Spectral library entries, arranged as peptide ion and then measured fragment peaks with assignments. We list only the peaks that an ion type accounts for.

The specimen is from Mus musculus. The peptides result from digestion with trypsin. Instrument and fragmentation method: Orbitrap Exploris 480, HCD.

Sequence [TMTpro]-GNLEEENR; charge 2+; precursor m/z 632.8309
[976.498,166] = b6+
[847.454,306] = b5+
[718.409,459] = b4+
[589.366,199] = b3+
[561.372,221] = a3+
[547.250,463] = y4+
[530.224,210] = y4-NH3+
[476.281,308] = b2+
[418.206,341] = y3+
[289.164,997] = y2+
[272.137,406] = y2-NH3+
[175.120,999] = y1+
[158.093,314] = y1-NH3+
Estimated confidence: 99%

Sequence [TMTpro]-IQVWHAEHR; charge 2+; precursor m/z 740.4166
[1062.530,527] = y8+
[835.402,643] = y6+
[831.509,310] = b4+
[731.901,197] = prec-NH3++
[649.318,482] = y5+
[645.430,419] = b3+
[584.829,192] = b7++
[546.360,478] = b2+
[512.261,247] = y4+
[418.301,670] = b1+
[390.307,287] = a1+
[338.148,212] = internal HAE
[312.180,999] = y2+
[305.216,331] = whole tag
[175.120,971] = y1+
Estimated confidence: 99%

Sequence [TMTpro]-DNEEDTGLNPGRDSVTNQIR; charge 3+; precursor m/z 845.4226
[1509.794,48] = y14-NH3+
[1339.680,85] = y12-NH3+
[1292.605,59] = b9+
[1225.636,301] = y11-NH3+
[1178.554,243] = b8+
[1128.585,65] = y10-NH3+
[1065.474,153] = b7+
[1058.013,440] = y19++
[1049.501,78] = y19-NH3++
[1000.992,48] = y18++
[936.469,79] = y17++
[932.485,127] = y8+
[907.403,257] = b5+
[902.923,46] = b14++
[871.950,91] = y16++
[859.409,80] = b13++
[839.753,128] = prec-NH3+++
[839.422,62] = prec-H2O+++
[817.458,371] = y7+
[814.434,999] = y15++
[792.377,95] = b4+
[763.909,81] = y14++
[670.844,55] = y12-NH3++ isotope
[670.344,51] = y12-NH3++
[663.332,106] = b3+
[631.357,54] = y5+
[621.835,136] = y11++
[613.321,91] = y11-NH3++
[420.244,121] = b1+
[416.265,52] = y3+
[305.217,64] = whole tag
[175.120,388] = y1+
[158.094,58] = y1-NH3+
Estimated confidence: 99%